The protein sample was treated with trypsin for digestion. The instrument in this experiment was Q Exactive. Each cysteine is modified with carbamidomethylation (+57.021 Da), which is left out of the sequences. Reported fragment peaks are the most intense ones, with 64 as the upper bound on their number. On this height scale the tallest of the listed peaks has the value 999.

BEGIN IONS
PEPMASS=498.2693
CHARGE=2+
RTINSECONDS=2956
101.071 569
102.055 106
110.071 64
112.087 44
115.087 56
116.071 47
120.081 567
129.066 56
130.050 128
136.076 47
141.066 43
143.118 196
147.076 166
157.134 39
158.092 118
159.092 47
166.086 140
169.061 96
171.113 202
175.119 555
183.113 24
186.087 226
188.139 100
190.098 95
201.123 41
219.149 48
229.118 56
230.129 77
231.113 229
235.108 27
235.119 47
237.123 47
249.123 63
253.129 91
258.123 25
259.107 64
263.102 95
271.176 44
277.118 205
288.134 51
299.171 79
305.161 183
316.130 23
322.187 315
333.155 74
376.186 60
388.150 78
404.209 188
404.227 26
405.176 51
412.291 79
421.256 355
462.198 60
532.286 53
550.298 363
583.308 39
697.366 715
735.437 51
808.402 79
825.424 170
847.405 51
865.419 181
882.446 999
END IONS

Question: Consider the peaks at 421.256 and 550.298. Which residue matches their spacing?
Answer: Observed difference: 129.042. Matching residue: glutamate (E). Residue mass: 129.043.

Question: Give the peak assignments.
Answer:
ion	m/z
Imm-Q	101.071
Imm-E	102.055
Imm-R-NH3	112.087
Imm-F	120.081
a2	143.118
y1-NH3	158.092
b2	171.113
y1	175.119
int. GQ	186.087
int. EV-CO	201.123
int. EV	229.118
int. FE-CO	249.123
int. FE-H2O	259.107
a3	271.176
int. FE	277.118
b3	299.171
y2-NH3	305.161
y2	322.187
int. GQF	333.155
int. FEV	376.186
y6-H2O 2+	404.209
y3-NH3	404.227
int. QFE	405.176
y3	421.256
int. GQFE	462.198
y4-H2O	532.286
y4	550.298
y5	697.366
y6-NH3	808.402
y6	825.424
y7-NH3	865.419
y7	882.446

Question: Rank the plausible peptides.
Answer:
#1 IGQFEVFR (prob. 0.99)

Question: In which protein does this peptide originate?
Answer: Glutathione S-transferase (Synpcc7942_0788, Q31Q49), residues 36 to 43.

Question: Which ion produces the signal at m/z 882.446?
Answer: m/z 882.446: y7, the last 7 residues (GQFEVFR), charge 1+.